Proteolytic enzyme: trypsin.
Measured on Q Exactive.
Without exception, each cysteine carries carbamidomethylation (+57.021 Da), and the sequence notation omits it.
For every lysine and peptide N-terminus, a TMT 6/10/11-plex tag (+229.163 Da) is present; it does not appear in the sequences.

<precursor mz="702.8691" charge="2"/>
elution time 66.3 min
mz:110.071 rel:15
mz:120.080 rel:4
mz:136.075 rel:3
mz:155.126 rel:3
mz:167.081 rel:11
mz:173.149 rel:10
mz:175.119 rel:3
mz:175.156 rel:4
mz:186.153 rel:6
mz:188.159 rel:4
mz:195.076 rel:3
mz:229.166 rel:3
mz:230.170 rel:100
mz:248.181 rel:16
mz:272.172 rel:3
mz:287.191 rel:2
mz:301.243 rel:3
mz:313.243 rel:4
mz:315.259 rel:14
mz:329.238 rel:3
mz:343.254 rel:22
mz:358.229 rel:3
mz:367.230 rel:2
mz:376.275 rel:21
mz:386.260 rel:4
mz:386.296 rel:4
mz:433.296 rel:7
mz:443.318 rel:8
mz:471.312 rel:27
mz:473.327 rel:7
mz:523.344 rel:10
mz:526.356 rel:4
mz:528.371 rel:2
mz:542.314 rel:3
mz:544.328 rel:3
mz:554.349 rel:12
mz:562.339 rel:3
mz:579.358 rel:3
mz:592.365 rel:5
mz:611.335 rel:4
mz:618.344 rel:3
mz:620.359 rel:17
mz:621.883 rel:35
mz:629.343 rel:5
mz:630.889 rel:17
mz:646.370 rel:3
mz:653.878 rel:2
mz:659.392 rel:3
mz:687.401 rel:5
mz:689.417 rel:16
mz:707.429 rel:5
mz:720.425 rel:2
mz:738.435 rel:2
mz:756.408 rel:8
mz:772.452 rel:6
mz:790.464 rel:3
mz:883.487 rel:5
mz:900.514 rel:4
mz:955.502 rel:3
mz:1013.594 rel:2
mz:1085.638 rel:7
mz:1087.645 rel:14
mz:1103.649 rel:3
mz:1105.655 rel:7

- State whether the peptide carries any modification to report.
  Yes, namely oxidation on M3 and phosphorylation on S5.

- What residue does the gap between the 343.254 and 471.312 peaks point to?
  Peak-to-peak difference 128.058; matches glutamine (Q), residue mass 128.059.

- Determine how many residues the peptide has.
  It contains 7 residues.

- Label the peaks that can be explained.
  376.275 -> y1 | 523.344 -> y2 | 343.254 -> b1 | 471.312 -> b2 | 618.344 -> b3 | 592.365 -> y3-H3PO4 | 689.417 -> y4-H3PO4 | 554.349 -> b3-CH4SO | 315.259 -> a1 | 443.318 -> a2 | 653.878 -> precursor-H3PO4 2+ | 120.080 -> immonium F | 230.170 -> cleaved tag

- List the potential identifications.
  LQM(+15.99)PS(+79.97)FK
How sure: 99%

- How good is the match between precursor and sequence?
  Computed m/z 702.8718, giving -3.8 ppm error.

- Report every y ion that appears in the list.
  y1 and y2.